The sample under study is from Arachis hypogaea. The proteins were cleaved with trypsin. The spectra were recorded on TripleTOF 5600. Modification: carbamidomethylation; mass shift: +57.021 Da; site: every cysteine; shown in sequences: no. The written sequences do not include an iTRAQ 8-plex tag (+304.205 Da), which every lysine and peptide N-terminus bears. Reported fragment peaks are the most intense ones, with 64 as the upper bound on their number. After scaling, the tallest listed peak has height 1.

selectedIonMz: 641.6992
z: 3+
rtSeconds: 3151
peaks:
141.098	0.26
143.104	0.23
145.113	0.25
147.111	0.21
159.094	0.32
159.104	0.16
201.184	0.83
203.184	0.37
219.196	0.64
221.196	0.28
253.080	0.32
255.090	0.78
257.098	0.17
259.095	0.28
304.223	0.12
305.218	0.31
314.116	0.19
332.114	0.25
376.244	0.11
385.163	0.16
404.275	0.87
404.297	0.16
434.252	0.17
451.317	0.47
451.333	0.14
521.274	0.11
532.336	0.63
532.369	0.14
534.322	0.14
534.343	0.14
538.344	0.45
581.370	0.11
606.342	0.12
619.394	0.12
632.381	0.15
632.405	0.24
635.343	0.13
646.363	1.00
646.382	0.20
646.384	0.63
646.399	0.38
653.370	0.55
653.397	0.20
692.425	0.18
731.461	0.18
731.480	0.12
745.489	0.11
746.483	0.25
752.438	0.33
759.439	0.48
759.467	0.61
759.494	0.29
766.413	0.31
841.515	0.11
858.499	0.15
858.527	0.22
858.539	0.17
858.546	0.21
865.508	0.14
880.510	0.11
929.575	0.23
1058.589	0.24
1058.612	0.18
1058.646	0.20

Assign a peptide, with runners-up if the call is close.
VQNLVAEIVDSK 90%

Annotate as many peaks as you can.
451.317 y1
538.344 y2
653.370 y3
752.438 y4
404.275 b1
532.336 b2
646.382 b3
759.467 b4
858.539 b5
929.575 b6
1058.612 b7
841.515 b5-NH3

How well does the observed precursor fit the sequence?
The m/z should be 641.7172 in theory, so the error is -28.1 ppm.

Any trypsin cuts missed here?
Missed cleavages: none.